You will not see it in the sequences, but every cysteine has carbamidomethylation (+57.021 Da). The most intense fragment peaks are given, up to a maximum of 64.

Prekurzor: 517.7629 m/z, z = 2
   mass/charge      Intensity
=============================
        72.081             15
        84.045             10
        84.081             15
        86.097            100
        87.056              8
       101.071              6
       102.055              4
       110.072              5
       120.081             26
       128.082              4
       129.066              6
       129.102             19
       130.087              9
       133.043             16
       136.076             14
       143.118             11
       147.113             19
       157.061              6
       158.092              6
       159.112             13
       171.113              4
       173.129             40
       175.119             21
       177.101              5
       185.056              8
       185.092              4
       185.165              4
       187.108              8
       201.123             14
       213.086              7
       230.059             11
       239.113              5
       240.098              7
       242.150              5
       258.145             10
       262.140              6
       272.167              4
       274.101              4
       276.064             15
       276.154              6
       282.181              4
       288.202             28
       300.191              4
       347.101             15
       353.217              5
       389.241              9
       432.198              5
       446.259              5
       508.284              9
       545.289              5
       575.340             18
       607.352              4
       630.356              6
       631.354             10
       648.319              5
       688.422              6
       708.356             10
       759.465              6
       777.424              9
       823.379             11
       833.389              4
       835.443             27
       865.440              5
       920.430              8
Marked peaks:
* 147.113 = y1
* 276.154 = y2
* 389.241 = y3
* 575.340 = y5
* 688.422 = y6
* 759.465 = y7
* 276.064 = b2
* 347.101 = b3
* 129.102 = y1-H2O
* 130.087 = y1-NH3
* 258.145 = y2-H2O
* 133.043 = a1
* 282.181 = internal ISV-H2O
* 300.191 = internal ISV
* 72.081 = Imm-V
* 84.045 = Imm-E-H2O
* 84.081 = Imm-K-NH3
* 86.097 = Imm-L/I
* 102.055 = Imm-E
Top hit: CDAISVLEK [0.99]
Mods: only the fixed ones; Elemental formula: C43H75N11O16S; Monoisotopic mass: 1033.5114 Da; Precursor mass error: -0.1 ppm; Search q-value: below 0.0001; From protein: Cytoplasmic dynein 1 light intermediate chain 1 (DYNC1LI1, Q9Y6G9); Residues: 247-255; Organism: Homo sapiens; Order not fixed by the main ion series: C1-D2, S5-V6

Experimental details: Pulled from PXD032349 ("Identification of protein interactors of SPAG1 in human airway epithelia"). Sample source (organism): Homo sapiens. enzyme=trypsin. The spectra come from Q Exactive HF, and fragmentation was by HCD.